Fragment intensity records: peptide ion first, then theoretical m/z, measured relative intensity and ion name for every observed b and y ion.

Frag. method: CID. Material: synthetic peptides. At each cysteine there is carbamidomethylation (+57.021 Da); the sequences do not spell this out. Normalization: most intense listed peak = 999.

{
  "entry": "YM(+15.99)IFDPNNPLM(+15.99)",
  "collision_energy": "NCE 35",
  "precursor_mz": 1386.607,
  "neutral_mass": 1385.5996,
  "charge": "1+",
  "ions": [[424.190, 63, "b3"], [490.233, 88, "y4"], [571.258, 33, "b4"], [604.276, 35, "y5"], [686.285, 283, "b5"], [701.329, 999, "y6"], [783.338, 60, "b6"], [816.356, 386, "y7"], [897.381, 208, "b7"], [963.424, 92, "y8"], [1011.424, 505, "b8"], [1076.508, 80, "y9"], [1108.477, 21, "b9"], [1221.561, 123, "b10"], [1223.543, 69, "y10"]]
}

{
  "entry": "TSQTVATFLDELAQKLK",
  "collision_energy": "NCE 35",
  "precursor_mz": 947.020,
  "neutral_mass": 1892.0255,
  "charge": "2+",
  "ions": [[317.146, 32, "b3"], [388.292, 73, "y3"], [418.193, 54, "b4"], [516.350, 78, "y4"], [517.262, 80, "b5"], [529.316, 14, "y9++"], [587.388, 153, "y5"], [588.299, 100, "b6"], [653.374, 75, "y11++"], [688.893, 31, "y12++"], [689.346, 98, "b7"], [700.472, 160, "y6"], [738.427, 92, "y13++"], [788.951, 195, "y14++"], [817.425, 32, "b15++"], [829.514, 595, "y7"], [836.415, 69, "b8"], [852.980, 200, "y15++"], [873.967, 25, "b16++"], [896.496, 63, "y16++"], [949.499, 9, "b9"], [1057.625, 467, "y9"], [1064.526, 80, "b10"], [1193.568, 32, "b11"], [1204.694, 504, "y10"], [1305.741, 577, "y11"], [1306.652, 526, "b12"], [1376.778, 999, "y12"], [1377.690, 865, "b13"], [1475.847, 134, "y13"], [1505.748, 39, "b14"], [1576.895, 85, "y14"], [1633.843, 19, "b15"], [1704.953, 5, "y15"], [1746.927, 40, "b16"]]
}

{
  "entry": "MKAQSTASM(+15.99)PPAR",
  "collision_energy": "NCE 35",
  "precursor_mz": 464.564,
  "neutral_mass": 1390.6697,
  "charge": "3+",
  "ions": [[166.094, 4, "b3++"], [172.108, 2, "y3++"], [175.119, 15, "y1"], [220.634, 117, "y4++"], [230.123, 3, "b4++"], [246.156, 6, "y2"], [260.143, 32, "b2"], [294.152, 99, "y5++"], [324.163, 5, "b6++"], [331.180, 16, "b3"], [337.668, 150, "y6++"], [343.209, 69, "y3"], [359.681, 27, "b7++"], [373.187, 69, "y7++"], [403.197, 48, "b8++"], [423.711, 50, "y8++"], [440.262, 999, "y4"], [476.715, 146, "b9++"], [525.241, 18, "b10++"], [531.256, 21, "y10++"], [546.270, 41, "b5"], [566.774, 36, "y11++"], [587.297, 64, "y5"], [609.286, 7, "b12++"], [630.822, 34, "y12++"], [647.318, 42, "b6"], [674.329, 81, "y6"], [718.355, 88, "b7"], [745.366, 41, "y7"], [805.387, 46, "b8"], [846.414, 7, "y8"], [933.446, 2, "y9"], [952.423, 40, "b9"]]
}

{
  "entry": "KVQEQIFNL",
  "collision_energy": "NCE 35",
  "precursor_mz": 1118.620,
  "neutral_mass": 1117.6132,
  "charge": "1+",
  "ions": [[356.229, 10, "b3"], [393.213, 5, "y3"], [485.272, 85, "b4"], [506.297, 4, "y4"], [613.330, 95, "b5"], [634.356, 27, "y5"], [726.414, 560, "b6"], [763.398, 30, "y6"], [873.483, 699, "b7"], [891.457, 57, "y7"], [987.526, 999, "b8"], [990.525, 57, "y8"]]
}

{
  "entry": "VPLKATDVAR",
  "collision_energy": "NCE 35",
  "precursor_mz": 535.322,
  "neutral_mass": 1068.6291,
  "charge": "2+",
  "ions": [[175.119, 28, "y1"], [197.128, 53, "b2"], [246.156, 9, "y2"], [255.176, 2, "b5++"], [281.153, 1, "y5++"], [305.700, 1, "b6++"], [310.213, 54, "b3"], [316.672, 2, "y6++"], [345.224, 222, "y3"], [363.213, 5, "b7++"], [380.719, 111, "y7++"], [412.747, 6, "b8++"], [437.261, 89, "y8++"], [438.307, 90, "b4"], [448.266, 7, "b9++"], [460.251, 35, "y4"], [485.788, 999, "y9++"], [509.345, 58, "b5"], [561.299, 159, "y5"], [610.392, 16, "b6"], [632.336, 539, "y6"], [725.419, 171, "b7"], [760.431, 253, "y7"], [824.488, 10, "b8"], [873.515, 160, "y8"], [895.525, 27, "b9"], [970.568, 23, "y9"]]
}

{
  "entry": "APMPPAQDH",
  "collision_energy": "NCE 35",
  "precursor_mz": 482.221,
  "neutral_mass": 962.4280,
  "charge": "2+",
  "ions": [[156.077, 52, "y1"], [169.097, 22, "b2"], [271.104, 4, "y2"], [284.130, 9, "y5++"], [300.138, 16, "b3"], [332.656, 29, "y6++"], [397.190, 17, "b4"], [398.176, 999, "y7++"], [446.703, 58, "y8++"], [470.199, 147, "y4"], [494.243, 6, "b5"], [567.252, 28, "y5"], [664.305, 132, "y6"], [693.339, 7, "b7"], [795.345, 88, "y7"], [808.366, 28, "b8"], [892.398, 1, "y8"]]
}